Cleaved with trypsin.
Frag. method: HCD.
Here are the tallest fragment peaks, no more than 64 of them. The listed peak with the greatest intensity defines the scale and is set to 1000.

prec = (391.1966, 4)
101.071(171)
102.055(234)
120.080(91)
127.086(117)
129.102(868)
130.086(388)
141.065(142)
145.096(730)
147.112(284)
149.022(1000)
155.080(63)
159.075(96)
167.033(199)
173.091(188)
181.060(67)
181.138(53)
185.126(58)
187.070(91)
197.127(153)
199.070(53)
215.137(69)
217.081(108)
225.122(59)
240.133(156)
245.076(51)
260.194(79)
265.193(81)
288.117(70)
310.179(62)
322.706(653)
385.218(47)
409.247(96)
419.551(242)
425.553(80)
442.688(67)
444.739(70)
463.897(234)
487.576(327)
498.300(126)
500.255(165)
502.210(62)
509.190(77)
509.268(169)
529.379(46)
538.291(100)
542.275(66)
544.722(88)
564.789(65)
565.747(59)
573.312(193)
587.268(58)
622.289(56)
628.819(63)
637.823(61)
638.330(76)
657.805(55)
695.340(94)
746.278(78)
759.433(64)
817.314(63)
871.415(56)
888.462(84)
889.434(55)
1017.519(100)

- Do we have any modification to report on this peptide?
  No reportable modification.

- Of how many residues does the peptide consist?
  13 residues in total.

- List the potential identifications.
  {"TADEKEEDDRILK": "firm"}

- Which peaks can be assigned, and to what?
  129.102 y1-H2O, 145.096 a2, 322.706 y5 2+, 130.086 y1-NH3, 487.576 y12 3+, 147.112 y1, 463.897 y11 3+, 102.055 immonium E, 573.312 y9 2+, 173.091 b2, 509.268 y8 2+, 500.255 y8-H2O 2+, 498.300 internal DRIL, 217.081 internal DE-CO, 1017.519 y8, 159.075 internal AD-CO, 695.340 y11 2+, 187.070 internal AD, 888.462 y7, 265.193 y4 2+, 425.553 y10 3+, 260.194 y2, 638.330 y10 2+ M+1, 288.117 b3, 444.739 y7 2+, 564.789 y9-NH3 2+, 759.433 y6, 155.080 b2-H2O, 628.819 y10-H2O 2+, 502.210 internal DEKE, 637.823 y10 2+, 245.076 internal DE, 385.218 internal DRI, 529.379 y4

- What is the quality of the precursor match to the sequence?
  m/z (calc) = 391.1981; error = -3.7 ppm.

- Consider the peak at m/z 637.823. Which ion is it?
  The signal at m/z 637.823 corresponds to y10 2+, namely the last 10 residues (EKEEDDRILK), charge 2+.

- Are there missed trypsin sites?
  Missed cleavages: 2; C-terminal to K5 and R10.